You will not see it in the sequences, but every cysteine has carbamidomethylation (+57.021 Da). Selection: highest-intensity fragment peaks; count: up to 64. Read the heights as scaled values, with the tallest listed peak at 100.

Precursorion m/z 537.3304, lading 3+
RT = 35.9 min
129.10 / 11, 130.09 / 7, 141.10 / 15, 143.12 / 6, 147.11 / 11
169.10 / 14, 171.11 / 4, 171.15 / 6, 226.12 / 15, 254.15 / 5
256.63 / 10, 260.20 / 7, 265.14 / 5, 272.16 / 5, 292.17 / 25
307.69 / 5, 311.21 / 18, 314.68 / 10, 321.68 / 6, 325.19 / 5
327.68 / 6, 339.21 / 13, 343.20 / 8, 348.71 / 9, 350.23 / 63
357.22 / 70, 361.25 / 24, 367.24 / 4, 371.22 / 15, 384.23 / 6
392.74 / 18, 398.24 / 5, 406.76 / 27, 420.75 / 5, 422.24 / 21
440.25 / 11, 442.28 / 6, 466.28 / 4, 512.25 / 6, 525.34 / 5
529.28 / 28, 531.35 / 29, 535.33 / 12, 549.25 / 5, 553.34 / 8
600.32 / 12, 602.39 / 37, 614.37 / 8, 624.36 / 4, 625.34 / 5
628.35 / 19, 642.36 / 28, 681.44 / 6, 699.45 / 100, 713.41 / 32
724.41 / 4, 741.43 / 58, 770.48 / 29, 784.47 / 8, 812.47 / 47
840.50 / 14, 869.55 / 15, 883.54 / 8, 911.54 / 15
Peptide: KREDLVVAPAGITLK 99%
Protein: Inosine-5'-monophosphate dehydrogenase 2 (IMPDH2, P12268) | Order not fixed by the main ion series: K1-D4, G11-I12
Matched peaks: 129.10 [y1-18], 130.09 [y1-17], 141.10 [AP-28 internal], 143.12 [VA-28 internal], 147.11 [y1], 169.10 [AP internal], 171.11 [VA internal], 226.12 [PAG internal], 254.15 [GIT-18 internal], 256.63 [b4-17^2+], 260.20 [y2], 265.14 [b4^2+], 272.16 [GIT internal], 321.68 [b5^2+], 339.21 [VAPA internal], 343.20 [AGIT internal], 350.23 [y7^2+], 361.25 [y3], 367.24 [VVAP internal], 371.22 [b6^2+], 420.75 [b7^2+], 440.25 [PAGIT internal], 512.25 [b4-17], 529.28 [b4], 531.35 [y5], 553.34 [PAGITL internal], 602.39 [y6], 614.37 [a5], 625.34 [b5-17], 642.36 [b5], 681.44 [y7-18], 699.45 [y7], 724.41 [b6-17], 741.43 [b6], 770.48 [y8], 840.50 [b7], 869.55 [y9], 883.54 [a8], 911.54 [b8]

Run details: Organism of origin: Homo sapiens. Spectra were acquired by HCD fragmentation.